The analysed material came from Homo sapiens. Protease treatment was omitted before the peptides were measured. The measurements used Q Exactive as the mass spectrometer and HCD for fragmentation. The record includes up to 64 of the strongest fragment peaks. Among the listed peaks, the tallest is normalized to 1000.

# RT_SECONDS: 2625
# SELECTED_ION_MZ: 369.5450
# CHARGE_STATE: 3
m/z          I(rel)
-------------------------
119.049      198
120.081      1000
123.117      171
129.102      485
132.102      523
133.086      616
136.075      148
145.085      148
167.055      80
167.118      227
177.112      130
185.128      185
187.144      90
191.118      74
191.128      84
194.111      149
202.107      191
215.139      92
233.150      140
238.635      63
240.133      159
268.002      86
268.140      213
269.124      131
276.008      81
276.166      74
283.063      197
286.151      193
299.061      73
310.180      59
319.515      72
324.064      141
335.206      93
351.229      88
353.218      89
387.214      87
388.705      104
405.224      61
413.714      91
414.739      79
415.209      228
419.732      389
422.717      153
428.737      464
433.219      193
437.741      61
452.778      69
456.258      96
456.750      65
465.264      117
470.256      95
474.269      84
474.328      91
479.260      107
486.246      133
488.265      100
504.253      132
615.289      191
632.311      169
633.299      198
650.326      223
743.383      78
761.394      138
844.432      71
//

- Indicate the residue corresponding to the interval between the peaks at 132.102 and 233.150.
  The interval measures 101.048 and matches threonine (T), residue mass 101.048.

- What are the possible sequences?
  #1 ERFAEKLTL | firm

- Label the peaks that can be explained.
  132.102 y1; 233.150 y2; 474.328 y4; 286.151 b2; 433.219 b3; 504.253 b4; 633.299 b5; 761.394 b6; 437.741 b7^2; 488.265 b8^2; 215.139 y2-H2O; 268.140 b2-H2O; 269.124 b2-NH3; 415.209 b3-H2O; 486.246 b4-H2O; 615.289 b5-H2O; 743.383 b6-H2O; 428.737 b7-H2O^2; 479.260 b8-H2O^2; 405.224 a3; 120.081 F immonium

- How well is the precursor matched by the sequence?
  Expected m/z 369.5450; deviation 0.0 ppm.